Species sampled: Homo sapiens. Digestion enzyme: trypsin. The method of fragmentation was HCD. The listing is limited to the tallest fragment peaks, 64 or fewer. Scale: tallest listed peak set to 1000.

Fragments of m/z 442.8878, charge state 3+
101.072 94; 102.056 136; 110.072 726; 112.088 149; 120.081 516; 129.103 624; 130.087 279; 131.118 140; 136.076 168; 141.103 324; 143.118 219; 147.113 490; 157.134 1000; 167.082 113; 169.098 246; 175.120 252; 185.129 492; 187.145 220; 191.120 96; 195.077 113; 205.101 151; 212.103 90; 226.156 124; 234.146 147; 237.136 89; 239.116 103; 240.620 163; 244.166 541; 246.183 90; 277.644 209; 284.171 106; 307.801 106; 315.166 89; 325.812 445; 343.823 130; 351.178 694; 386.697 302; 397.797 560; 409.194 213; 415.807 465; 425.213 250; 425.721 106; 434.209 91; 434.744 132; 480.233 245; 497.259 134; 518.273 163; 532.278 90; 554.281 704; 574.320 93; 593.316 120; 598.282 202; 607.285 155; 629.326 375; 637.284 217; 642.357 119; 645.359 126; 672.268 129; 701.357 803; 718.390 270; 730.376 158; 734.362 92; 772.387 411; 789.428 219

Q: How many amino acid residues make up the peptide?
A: Residues: 12.

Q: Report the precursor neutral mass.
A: By the relation M = (m/z − 1.00728) × 3, M is 1325.642 Da.

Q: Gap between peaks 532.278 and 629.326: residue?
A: A difference of 97.048 is observed; it matches proline (P), residue mass 97.053.

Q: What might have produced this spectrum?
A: IC[Carbamidomethyl]SVHTPSSNPK, probability 0.99

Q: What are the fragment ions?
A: 110.072 -> Imm-H; 129.103 -> y1-H2O; 130.087 -> y1-NH3; 147.113 -> y1; 226.156 -> y2-H2O; 244.166 -> y2; 315.166 -> y6 2+; 425.213 -> y8-H2O 2+; 518.273 -> y10-H2O 2+; 532.278 -> y5; 598.282 -> y11-H2O 2+; 607.285 -> y11 2+; 629.326 -> y6; 730.376 -> y7

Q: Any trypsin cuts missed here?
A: No.